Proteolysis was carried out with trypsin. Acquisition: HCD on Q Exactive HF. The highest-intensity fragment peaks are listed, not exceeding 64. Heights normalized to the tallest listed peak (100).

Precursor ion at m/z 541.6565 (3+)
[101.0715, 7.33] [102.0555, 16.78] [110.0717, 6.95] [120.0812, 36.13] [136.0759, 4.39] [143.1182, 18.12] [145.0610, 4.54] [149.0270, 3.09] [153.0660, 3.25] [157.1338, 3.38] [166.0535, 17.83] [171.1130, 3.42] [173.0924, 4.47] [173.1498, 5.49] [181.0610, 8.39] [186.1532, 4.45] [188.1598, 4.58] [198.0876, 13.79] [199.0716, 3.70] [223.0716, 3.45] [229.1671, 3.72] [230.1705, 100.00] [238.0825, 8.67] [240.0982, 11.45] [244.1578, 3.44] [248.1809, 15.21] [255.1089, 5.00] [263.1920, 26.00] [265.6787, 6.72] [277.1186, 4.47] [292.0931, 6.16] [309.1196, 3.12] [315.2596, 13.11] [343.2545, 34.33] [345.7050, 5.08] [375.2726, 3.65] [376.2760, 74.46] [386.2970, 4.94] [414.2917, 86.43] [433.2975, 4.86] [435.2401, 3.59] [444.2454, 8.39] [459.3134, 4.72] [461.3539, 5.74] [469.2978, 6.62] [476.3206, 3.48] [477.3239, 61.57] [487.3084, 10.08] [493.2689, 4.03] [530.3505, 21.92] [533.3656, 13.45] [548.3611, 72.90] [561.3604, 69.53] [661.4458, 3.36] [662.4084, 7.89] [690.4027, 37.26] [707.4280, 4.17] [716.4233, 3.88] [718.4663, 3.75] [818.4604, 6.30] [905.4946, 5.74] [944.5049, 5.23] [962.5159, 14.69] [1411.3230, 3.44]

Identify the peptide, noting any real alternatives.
{"[TMT6plex]-IAFEQSGIATK[TMT6plex]": 0.99}

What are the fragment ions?
101.0715 imm. Q, 102.0555 imm. E, 120.0812 imm. F, 143.1182 internal-GI-CO, 145.0610 internal-SG, 171.1130 internal-GI, 173.0924 internal-AT, 230.1705 cleaved tag, 265.6787 y3-H2O²⁺, 277.1186 internal-FE, 315.2596 a1, 343.2545 b1, 376.2760 y1, 386.2970 a2, 414.2917 b2, 459.3134 y2-H2O, 477.3239 y2, 530.3505 y3-H2O, 533.3656 a3, 548.3611 y3, 561.3604 b3, 661.4458 y4, 662.4084 a4, 690.4027 b4, 718.4663 y5, 818.4604 b5, 905.4946 b6, 944.5049 b7-H2O, 962.5159 b7

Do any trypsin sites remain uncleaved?
No, none.

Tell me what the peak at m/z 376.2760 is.
The identity of the m/z 376.2760 peak is y1: the last residue (K), charge 1+.

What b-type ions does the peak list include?
b1, b2, b3, b4, b5, b6 and b7.